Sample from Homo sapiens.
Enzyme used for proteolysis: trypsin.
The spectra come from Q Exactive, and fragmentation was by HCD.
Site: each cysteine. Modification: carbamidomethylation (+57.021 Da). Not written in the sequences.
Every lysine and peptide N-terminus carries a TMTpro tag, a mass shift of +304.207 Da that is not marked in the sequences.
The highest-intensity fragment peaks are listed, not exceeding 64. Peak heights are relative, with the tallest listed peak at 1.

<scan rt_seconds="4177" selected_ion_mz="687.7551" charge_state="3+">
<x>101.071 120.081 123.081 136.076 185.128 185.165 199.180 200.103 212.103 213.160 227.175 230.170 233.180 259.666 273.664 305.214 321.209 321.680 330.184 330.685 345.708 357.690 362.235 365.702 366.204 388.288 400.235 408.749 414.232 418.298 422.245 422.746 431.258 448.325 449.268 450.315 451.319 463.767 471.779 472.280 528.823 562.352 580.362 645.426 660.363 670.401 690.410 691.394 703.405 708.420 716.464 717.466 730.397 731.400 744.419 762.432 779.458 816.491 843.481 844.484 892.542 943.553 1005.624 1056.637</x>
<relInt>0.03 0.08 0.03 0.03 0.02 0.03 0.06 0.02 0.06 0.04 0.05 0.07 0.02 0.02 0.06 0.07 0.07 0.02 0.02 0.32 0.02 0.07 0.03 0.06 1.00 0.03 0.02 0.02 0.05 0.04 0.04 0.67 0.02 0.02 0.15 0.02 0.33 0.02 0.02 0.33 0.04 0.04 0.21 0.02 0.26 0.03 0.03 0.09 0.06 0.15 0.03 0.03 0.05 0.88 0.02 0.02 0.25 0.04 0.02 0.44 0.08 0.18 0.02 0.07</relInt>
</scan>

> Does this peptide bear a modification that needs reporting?
No, none to report.

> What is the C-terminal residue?
Residue: lysine (K).

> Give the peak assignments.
{"immonium Q": 101.071, "internal-AL": 185.128, "internal-LV-CO": 185.165, "internal-LL-CO": 199.180, "internal-AQ": 200.103, "internal-PN": 212.103, "internal-LV": 213.160, "internal-LL": 227.175, "intact tag": 305.214, "y3-H2O++": 345.708, "b1": 362.235, "b2-H2O": 431.258, "b2": 449.268, "y1": 451.319, "y2-H2O": 562.352, "y2": 580.362, "b4": 660.363, "y3-H2O": 690.410, "y3-NH3": 691.394, "a5": 703.405, "y3": 708.420, "b5": 731.400, "y4-NH3": 762.432, "y4": 779.458, "a6": 816.491, "b6": 844.484, "y5": 892.542, "b7": 943.553, "y6": 1005.624, "b8": 1056.637}

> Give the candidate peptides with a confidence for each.
  GSPNALVLLIAQEK	99%

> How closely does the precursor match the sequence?
The calculated m/z equals 687.7570; accordingly, the error equals -2.7 ppm.